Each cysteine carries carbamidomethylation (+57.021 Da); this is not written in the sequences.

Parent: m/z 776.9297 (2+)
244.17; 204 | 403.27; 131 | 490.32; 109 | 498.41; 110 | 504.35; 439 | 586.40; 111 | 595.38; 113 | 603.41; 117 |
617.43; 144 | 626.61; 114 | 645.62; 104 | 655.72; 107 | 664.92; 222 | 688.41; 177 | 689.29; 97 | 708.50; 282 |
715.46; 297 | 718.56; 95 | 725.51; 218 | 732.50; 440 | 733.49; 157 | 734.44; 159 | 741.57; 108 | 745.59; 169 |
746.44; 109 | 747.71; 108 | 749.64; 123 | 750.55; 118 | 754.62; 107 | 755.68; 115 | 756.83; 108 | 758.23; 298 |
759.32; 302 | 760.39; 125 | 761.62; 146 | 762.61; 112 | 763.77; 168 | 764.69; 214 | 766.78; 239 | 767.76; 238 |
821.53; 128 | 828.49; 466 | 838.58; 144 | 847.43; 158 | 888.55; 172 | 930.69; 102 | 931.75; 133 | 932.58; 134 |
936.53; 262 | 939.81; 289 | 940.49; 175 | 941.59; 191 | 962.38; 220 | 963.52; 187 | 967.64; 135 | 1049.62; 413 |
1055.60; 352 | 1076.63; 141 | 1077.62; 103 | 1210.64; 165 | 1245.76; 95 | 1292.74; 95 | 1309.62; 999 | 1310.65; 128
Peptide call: GVDLLNIIEQDVPK 0.99
Molecular formula: C69H117N17O23
Precursor mass error: -3.8 ppm
Intensity explained: 34%
Cleavages seen: 7 of 13
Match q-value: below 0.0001
Precursor neutral mass: 1551.845 Da
Stretches of unproven order: G1-L5, Q10-D11, P13-K14
Peak labels:
y5	586.40
y6	715.46
y7	828.49
y8	941.59
y9	1055.60
b5	498.41
b7	725.51
b8	838.58
b9	967.64
b11	1210.64
b12	1309.62
b6-NH3	595.38
b7-NH3	708.50
b8-NH3	821.53
b12-NH3	1292.74
y2 or a3	244.17
b12 isotope	1310.65

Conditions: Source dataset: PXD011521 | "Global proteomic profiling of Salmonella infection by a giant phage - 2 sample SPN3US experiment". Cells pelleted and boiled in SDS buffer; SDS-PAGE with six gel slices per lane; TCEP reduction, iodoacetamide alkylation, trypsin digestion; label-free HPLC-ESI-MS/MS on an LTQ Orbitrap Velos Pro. Digestion was done with trypsin. Acquired on LTQ Orbitrap Velos. The fragment scans are low resolution (about ±0.5 m/z).